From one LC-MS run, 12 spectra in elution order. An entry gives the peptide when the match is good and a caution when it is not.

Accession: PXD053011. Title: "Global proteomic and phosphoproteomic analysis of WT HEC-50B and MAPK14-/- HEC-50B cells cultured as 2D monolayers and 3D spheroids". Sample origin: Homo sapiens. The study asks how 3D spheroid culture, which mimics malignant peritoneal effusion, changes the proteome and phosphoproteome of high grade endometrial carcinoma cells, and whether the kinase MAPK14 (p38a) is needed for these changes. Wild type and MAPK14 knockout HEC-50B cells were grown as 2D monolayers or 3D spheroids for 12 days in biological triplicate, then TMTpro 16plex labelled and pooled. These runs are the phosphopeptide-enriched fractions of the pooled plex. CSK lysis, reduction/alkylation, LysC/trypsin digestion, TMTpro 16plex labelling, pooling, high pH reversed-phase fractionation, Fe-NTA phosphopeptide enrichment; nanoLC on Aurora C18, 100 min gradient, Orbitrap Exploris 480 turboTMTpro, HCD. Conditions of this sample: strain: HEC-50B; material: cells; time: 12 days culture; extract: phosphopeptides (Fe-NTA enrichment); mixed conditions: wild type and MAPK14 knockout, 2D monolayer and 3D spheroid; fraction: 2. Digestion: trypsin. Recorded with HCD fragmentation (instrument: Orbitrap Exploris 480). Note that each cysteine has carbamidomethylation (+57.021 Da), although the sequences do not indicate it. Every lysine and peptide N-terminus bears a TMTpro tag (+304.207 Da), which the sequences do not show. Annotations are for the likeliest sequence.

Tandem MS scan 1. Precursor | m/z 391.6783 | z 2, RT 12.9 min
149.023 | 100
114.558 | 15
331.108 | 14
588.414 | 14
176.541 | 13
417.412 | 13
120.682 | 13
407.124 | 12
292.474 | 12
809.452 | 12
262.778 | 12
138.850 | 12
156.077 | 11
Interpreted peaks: -
Possible identities: unidentified
Precursor neutral mass: 781.342 Da

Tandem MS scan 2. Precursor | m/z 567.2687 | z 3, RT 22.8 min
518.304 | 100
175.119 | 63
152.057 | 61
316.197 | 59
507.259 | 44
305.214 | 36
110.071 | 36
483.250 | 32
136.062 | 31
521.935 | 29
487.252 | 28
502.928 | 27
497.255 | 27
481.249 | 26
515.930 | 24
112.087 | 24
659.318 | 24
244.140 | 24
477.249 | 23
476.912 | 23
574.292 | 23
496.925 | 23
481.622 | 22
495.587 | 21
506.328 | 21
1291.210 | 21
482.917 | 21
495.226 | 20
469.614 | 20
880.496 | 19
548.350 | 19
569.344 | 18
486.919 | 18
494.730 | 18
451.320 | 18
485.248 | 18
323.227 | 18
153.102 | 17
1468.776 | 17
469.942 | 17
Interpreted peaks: -
Possible identities: not identified
Precursor neutral mass: 1698.784 Da

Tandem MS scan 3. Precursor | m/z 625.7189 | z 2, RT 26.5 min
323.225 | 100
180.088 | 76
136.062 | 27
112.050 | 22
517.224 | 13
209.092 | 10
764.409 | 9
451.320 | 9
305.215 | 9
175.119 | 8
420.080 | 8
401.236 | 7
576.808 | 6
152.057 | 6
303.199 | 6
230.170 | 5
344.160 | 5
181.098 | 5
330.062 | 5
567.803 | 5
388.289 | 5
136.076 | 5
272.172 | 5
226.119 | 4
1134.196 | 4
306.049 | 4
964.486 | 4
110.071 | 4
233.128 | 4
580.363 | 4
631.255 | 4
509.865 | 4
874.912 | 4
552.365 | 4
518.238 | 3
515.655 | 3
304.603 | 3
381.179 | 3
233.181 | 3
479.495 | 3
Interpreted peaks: -
Possible identities: unidentified
Precursor neutral mass: 1249.423 Da

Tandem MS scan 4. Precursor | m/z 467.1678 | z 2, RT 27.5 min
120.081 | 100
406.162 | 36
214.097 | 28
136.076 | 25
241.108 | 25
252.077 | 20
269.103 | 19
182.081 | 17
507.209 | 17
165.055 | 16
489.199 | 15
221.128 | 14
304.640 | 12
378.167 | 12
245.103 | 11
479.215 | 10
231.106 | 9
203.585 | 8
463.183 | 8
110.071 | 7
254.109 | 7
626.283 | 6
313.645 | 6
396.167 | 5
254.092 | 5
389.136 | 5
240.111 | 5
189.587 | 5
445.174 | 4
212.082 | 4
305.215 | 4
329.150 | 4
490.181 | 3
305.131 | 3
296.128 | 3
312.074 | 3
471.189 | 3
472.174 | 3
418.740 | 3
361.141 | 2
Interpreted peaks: -
Possible identities: unknown
Precursor neutral mass: 932.321 Da

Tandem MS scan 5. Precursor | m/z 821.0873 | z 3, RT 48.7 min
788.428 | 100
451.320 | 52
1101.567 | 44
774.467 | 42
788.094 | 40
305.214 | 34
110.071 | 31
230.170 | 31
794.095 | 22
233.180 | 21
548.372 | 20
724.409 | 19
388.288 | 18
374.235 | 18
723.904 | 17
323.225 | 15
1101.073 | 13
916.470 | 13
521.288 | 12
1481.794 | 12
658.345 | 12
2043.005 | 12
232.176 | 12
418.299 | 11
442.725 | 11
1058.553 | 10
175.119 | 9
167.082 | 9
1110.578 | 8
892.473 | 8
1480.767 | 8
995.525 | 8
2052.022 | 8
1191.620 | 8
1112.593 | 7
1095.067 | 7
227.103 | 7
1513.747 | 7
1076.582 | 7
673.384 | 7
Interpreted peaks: -
Possible identities: no peptide assigned
Precursor neutral mass: 2460.240 Da

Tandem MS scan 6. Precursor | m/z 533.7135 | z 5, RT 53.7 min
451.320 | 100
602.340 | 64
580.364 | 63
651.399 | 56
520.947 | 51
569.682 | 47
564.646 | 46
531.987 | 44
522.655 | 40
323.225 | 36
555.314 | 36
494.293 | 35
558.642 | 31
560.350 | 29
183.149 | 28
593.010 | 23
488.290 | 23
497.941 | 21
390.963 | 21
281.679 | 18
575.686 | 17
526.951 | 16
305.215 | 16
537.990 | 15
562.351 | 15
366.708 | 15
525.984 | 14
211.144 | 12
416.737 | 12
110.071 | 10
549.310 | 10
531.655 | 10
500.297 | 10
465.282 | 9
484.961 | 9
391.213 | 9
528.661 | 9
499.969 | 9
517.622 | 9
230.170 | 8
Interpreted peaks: -
Possible identities: unidentified
Precursor neutral mass: 2663.531 Da

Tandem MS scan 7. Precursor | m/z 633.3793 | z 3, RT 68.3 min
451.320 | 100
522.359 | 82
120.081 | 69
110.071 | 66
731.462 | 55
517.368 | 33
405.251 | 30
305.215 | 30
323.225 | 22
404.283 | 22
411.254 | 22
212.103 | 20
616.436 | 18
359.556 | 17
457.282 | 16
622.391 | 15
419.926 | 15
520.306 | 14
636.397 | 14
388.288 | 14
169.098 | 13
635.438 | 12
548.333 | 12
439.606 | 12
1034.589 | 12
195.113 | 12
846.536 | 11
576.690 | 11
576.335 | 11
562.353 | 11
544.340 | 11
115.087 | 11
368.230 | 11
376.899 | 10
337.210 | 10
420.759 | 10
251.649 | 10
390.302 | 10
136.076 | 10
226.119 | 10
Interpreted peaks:
451.32  y1
522.36  y2
635.44  y3
846.54  y5
404.28  b1
517.37  b2
616.44  b3
731.46  b4
1034.59  b7-H2O
212.10  int(PN)
120.08  immonium F
305.22  intact tag
Possible identities: {"VIVDFSSPNIAK": 0.98}
Matched intensity: 52%; Precursor neutral mass: 1897.116 Da

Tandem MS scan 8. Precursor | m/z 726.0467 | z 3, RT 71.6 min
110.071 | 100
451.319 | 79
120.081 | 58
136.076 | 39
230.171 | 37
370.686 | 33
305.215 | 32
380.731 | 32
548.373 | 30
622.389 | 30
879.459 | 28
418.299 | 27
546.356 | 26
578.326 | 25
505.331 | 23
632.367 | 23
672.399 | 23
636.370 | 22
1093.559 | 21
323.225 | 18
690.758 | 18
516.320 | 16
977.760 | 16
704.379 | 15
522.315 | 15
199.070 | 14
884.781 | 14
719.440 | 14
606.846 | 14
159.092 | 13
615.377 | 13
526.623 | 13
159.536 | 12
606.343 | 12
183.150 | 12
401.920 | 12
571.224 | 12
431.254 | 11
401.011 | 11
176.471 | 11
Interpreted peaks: -
Possible identities: no peptide assigned
Precursor neutral mass: 2175.118 Da

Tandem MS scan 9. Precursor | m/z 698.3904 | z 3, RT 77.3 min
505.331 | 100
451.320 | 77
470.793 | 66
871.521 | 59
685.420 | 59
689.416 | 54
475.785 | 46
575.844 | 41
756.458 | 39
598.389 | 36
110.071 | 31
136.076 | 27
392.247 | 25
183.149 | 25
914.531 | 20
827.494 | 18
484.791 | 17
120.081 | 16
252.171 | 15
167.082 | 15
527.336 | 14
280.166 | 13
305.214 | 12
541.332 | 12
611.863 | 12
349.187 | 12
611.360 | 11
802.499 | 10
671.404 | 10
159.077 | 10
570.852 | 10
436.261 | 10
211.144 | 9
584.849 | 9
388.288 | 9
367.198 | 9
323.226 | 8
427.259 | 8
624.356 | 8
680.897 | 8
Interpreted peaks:
451.32  y1
871.52  y5
436.26  y5 2+
570.85  y7 2+
392.25  b1
505.33  b2
689.42  b4
427.26  y5-H2O 2+
671.40  b4-H2O
136.08  immonium Y
305.21  intact tag
Possible identities: {"SLPSS[+79.9663]PLRLGSYK": 0.45}
Precursor neutral mass: 2092.149 Da

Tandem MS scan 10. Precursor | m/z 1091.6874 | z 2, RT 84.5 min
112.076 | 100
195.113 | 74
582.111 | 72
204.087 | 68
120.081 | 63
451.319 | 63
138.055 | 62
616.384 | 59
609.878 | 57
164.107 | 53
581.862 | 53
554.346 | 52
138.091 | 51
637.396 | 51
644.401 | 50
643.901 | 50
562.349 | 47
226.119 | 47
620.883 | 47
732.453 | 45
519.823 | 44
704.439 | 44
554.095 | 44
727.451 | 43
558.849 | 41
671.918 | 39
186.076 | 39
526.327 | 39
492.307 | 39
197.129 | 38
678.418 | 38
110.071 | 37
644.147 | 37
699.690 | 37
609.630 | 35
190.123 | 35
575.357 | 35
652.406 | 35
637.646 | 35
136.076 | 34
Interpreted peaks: -
Possible identities: no peptide assigned
Precursor neutral mass: 2181.360 Da

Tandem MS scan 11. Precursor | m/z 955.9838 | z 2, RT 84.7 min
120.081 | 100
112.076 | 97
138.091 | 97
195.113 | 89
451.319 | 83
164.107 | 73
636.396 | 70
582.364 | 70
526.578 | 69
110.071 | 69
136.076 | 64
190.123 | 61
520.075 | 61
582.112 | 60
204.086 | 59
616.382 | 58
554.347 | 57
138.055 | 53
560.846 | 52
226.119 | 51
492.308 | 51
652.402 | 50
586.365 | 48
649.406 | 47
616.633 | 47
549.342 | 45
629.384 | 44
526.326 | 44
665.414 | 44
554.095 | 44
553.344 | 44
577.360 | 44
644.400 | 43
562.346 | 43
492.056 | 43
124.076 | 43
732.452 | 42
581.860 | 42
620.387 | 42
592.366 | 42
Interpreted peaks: -
Possible identities: not identified
Precursor neutral mass: 1909.953 Da

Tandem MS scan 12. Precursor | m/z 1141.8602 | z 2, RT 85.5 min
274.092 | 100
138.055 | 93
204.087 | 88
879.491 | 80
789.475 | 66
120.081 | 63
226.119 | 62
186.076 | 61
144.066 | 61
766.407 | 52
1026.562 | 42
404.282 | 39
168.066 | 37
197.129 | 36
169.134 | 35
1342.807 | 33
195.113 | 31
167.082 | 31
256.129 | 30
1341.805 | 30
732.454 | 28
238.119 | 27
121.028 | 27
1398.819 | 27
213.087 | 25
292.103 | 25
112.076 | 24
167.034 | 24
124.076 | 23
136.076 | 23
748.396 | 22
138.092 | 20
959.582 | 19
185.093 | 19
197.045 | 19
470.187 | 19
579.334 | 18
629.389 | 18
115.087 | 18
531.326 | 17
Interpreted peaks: -
Possible identities: unassigned
Precursor neutral mass: 2281.706 Da